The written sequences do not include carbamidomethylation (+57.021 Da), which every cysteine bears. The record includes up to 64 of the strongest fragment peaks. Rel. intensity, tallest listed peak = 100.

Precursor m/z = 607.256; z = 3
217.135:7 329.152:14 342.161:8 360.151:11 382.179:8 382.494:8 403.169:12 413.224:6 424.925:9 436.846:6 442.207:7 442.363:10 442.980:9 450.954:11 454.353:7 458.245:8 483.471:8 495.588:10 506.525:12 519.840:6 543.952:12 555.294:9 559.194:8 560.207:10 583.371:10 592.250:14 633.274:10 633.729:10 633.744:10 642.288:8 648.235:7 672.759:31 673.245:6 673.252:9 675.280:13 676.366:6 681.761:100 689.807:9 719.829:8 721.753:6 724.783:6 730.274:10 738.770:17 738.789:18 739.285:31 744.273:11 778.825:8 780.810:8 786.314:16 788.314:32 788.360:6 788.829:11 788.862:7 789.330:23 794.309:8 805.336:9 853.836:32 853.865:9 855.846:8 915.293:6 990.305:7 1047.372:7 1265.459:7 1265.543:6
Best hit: LMVNPFAY(+79.97)EEY(+79.97)RK
Estimated confidence: 0.99
Modifications: phosphorylation on Y8 and phosphorylation on Y11
Elemental formula: C77H116N18O27P2S
Calculated mass: 1818.7453 Da
Share of listed intensity explained: 44%
Bonds covered: 7 of 12
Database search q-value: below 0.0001
Source protein: Nucleolar protein 10 (NOL10, Q9BSC4)
Residues: 414-426
Protein's organism: Homo sapiens
Explained peaks:
681.761 y9++
788.314 y11++
853.836 y12++
672.759 y9-H2O++
739.285 y10++ iso1
738.789 y10++
786.314 y5-H2O
675.280 y4
730.274 y10-NH3++
555.294 b5
673.252 y9-NH3++
559.194 internal-PFAY(+79.97)
458.245 b4
1047.372 y6
1265.459 y8
217.135 a2

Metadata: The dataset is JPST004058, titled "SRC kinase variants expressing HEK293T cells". Organism of origin: Homo sapiens. Conditions of this sample: strain: HEK293T; material: cell lysate; extract: TiO2 phosphopeptide enrichment. Peptides were generated by digestion with trypsin.